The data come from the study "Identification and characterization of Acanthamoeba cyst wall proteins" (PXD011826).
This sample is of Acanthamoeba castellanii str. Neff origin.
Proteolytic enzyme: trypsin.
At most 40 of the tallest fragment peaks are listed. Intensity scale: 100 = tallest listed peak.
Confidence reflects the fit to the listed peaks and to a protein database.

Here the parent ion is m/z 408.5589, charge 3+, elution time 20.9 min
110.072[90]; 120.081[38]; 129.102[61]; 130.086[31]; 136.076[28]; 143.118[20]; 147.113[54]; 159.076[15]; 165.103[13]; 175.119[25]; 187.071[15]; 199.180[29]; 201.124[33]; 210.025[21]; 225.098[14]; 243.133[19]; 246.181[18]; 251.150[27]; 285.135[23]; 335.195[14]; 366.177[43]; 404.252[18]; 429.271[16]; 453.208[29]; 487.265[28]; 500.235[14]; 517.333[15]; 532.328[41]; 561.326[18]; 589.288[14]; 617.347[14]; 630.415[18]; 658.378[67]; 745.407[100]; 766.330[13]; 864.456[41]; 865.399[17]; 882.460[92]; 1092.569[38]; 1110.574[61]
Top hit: IDLHSPSEVVK
ID confidence: 0.99
Modifications: none
Elemental formula: C54H90N14O18
Theoretical neutral mass: 1222.6558 Da
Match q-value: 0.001
Protein's organism: Acanthamoeba castellanii
Precursor neutral mass: 1222.655 Da
Termini: one end was not made by the enzyme
Peak assignments:
* 110.07 = imm(H)
* 129.10 = y1-H2O
* 130.09 = y1-NH3
* 147.11 = y1
* 201.12 = a2
* 225.10 = HS internal
* 246.18 = y2
* 251.15 = LH internal
* 366.18 = DLH internal
* 453.21 = DLHS internal
* 561.33 = y5
* 658.38 = y6
* 745.41 = y7
* 864.46 = y8-H2O
* 882.46 = y8
* 1092.57 = y10-H2O
* 1110.57 = y10